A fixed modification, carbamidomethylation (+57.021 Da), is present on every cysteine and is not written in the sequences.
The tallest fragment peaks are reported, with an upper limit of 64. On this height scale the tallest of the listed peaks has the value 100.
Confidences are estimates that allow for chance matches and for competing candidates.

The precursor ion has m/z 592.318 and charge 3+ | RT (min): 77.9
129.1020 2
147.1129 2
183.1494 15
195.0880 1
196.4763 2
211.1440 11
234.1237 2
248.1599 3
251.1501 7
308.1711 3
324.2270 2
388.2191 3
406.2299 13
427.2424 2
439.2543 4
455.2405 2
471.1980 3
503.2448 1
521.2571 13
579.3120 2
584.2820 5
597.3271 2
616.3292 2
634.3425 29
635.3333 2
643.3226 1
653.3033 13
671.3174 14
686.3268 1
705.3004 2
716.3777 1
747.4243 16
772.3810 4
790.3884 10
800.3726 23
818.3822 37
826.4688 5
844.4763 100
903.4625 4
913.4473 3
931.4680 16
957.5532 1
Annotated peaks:
147.11	y1 +K
248.16	y2 +T
406.23	y4 +GT
521.26	y5 +D
634.34	y6 +I
747.42	y7 +L
844.48	y8 +P
957.55	y9 +L
251.15	b2 +LH
308.17	b3 +G
455.24	b4 +F
584.28	b5 +E
671.32	b6 +S
818.38	b7 +F
931.47	b8 +L
129.10	y1-H2O
388.22	y4-H2O
503.24	y5-H2O
616.33	y6-H2O
826.47	y8-H2O
653.30	b6-H2O
800.37	b7-H2O
913.45	b8-H2O
427.24	a4
643.32	a6
790.39	a7
183.15	internal LP-CO
195.09	internal HG
211.14	internal LP
324.23	internal LPL
439.25	internal PLID
471.20	internal HGFE
597.33	internal PLIDGT
Match: LHGFESFLPLIDGTTK 99%
Mods: none
Molecular formula: C83H127N19O24
Calculated monoisotopic mass: 1773.9301 Da
Explained intensity: 95%
Bonds covered: 13 of 15
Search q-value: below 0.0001

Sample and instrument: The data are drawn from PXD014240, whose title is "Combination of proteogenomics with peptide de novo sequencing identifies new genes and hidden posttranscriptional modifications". The sample material stems from Sordaria macrospora. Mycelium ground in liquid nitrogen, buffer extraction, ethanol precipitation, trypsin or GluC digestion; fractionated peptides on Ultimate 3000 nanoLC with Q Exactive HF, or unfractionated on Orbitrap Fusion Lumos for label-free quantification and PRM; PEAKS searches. Sample details: strain: R19027 (wild type); genotype: wild type; genome: PRJNA391581; material: mycelium; time: 7 days; medium: BMM liquid medium; method: trypsin digestion, pH 8. Protease: trypsin.